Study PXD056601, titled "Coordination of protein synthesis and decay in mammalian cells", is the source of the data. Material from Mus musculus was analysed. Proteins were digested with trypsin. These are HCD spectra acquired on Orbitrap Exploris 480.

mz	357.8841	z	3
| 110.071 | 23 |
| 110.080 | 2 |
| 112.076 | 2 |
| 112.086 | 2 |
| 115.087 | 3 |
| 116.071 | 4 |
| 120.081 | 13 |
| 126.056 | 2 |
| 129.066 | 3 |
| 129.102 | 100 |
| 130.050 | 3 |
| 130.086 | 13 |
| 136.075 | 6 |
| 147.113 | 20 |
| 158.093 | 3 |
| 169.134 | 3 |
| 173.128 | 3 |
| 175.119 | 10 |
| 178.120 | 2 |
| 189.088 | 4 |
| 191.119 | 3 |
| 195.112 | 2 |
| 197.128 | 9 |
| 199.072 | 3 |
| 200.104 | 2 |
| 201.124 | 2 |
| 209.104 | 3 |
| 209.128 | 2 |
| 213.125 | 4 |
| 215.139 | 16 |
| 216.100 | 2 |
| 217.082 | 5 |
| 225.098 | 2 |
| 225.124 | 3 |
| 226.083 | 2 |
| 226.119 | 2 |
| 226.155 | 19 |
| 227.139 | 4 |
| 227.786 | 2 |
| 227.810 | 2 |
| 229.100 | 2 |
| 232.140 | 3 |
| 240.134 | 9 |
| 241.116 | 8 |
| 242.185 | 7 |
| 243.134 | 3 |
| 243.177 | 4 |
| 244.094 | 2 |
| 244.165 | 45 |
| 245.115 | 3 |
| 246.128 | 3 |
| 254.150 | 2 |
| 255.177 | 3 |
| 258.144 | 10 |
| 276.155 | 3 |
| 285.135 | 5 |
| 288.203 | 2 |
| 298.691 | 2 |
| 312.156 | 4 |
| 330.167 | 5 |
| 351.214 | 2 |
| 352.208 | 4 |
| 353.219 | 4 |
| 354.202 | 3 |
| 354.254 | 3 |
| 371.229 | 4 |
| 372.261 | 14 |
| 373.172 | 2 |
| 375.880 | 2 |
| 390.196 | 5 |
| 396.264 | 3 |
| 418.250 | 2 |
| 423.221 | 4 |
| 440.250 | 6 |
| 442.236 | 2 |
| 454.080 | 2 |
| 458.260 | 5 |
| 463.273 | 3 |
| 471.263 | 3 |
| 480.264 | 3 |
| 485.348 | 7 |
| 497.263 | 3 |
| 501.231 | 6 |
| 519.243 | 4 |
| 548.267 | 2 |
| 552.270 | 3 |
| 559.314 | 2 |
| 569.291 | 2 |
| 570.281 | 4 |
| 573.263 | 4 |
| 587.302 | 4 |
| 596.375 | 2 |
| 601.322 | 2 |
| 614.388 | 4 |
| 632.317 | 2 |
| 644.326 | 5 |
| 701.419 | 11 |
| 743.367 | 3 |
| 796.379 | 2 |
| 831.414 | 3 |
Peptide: KELSELKPK 99%
Modified residues: none
Precursor mass error: -2.9 ppm
Intensity explained: 56%
Cleavages seen: 7 of 8
Measured neutral mass: 1070.630 Da
Residues whose order the peaks leave open: K1-E2
Labelled peaks:
m/z 129.10: y1-H2O+
m/z 130.09: y1-NH3+
m/z 147.11: y1+
m/z 178.12: y3-NH3++
m/z 226.16: y2-H2O+
m/z 227.14: y2-NH3+
m/z 240.13: b2-H2O+
m/z 241.12: b2-NH3+
m/z 243.18: y4++
m/z 244.17: y2+
m/z 258.14: b2+
m/z 298.69: y5-H2O++
m/z 312.16: ELS-H2O internal
m/z 330.17: ELS internal
m/z 351.21: y6++
m/z 352.21: prec-NH3+++
m/z 353.22: b3-H2O+
m/z 354.20: b3-NH3+
m/z 371.23: b3+
m/z 372.26: y3+
m/z 440.25: b4-H2O+
m/z 458.26: b4+
m/z 463.27: b8++
m/z 485.35: y4+
m/z 569.29: b5-H2O+
m/z 570.28: b5-NH3+
m/z 587.30: b5+
m/z 596.38: y5-H2O+
m/z 614.39: y5+
m/z 701.42: y6+